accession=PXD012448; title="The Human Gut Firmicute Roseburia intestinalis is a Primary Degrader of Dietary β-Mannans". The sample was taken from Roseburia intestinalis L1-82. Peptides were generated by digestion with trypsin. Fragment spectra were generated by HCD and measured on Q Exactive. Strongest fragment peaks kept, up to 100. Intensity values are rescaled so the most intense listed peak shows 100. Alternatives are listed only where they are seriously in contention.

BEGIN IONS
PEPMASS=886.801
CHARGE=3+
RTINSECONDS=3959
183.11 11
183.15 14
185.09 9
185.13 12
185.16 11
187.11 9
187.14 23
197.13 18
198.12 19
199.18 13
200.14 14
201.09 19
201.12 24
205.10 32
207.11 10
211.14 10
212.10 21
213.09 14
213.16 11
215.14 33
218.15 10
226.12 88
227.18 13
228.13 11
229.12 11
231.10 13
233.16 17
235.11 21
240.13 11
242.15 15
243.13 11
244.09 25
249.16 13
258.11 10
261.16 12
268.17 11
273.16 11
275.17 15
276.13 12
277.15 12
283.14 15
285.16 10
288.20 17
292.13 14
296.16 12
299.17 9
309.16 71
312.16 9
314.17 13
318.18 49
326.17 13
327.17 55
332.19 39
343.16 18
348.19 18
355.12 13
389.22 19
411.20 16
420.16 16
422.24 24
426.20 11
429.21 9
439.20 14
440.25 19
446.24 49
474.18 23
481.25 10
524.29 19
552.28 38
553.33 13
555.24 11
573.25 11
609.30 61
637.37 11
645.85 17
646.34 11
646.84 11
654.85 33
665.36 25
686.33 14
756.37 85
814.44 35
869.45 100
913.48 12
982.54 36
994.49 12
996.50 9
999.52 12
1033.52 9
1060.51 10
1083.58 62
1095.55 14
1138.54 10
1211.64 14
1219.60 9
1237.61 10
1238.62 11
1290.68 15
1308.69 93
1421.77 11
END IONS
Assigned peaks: y8 (869.45); y12 (1308.69); internal-PQ (226.12); y7 (756.37); internal-PQT-H2O (309.16); y10 (1083.58); y6 (609.30); internal-PQT (327.17); b3 (318.18); y5 (446.24); y4 (332.19); b5 (552.28); y9 (982.54); y12++ (654.85); internal-LT (215.14); b2 (205.10); b6 (665.36); internal-QD (244.09); y2-NH3 (201.12); internal-TEQD (474.18); internal-LT-CO (187.14); internal-YA (235.11); a5 (524.29); internal-PQ-CO (198.12); internal-LPQT (440.25); internal-LT-H2O (197.13); internal-IYA (348.19); internal-QDV (343.16); y12-H2O++ (645.85); internal-FI-CO (233.16); y12-H2O (1290.68); y3 (275.17); internal-TE-H2O (213.09); y2-H2O (200.14); y11 (1211.64); internal-LP-CO (183.15); internal-IL (227.18); internal-IL-CO (199.18); internal-TE (231.10); internal-IY-CO (249.16); internal-PQTIL (553.33); internal-AL (185.13); internal-IY (277.15); internal-FI (261.16); b11 isotope (1238.62); y13 (1421.77); internal-VL-CO (185.16); a6 (637.37); y12-NH3++ isotope (646.84); y12-NH3++ (646.34); internal-VL (213.16); internal-LP (211.14); b10 (1138.54); internal-EQ (258.11); y2 (218.15); internal-YA-CO (207.11); b11 (1237.61); b4 (481.25); b11-H2O (1219.60); y5-NH3 (429.21)
Top hit: GFIYALTEQDVLPQTILFYNGGAK [near certain, 99%]
Chemical formula: C125H188N28O36
Calculated monoisotopic mass: 2657.3741 Da
Matched intensity: 75%
Cleavages seen: 18 of 23
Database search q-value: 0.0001
Source protein: Selenium metabolism protein YedF (yedF, C7GB18)
Protein positions: 145-168
Species: Roseburia intestinalis
Neutral mass: 2657.381 Da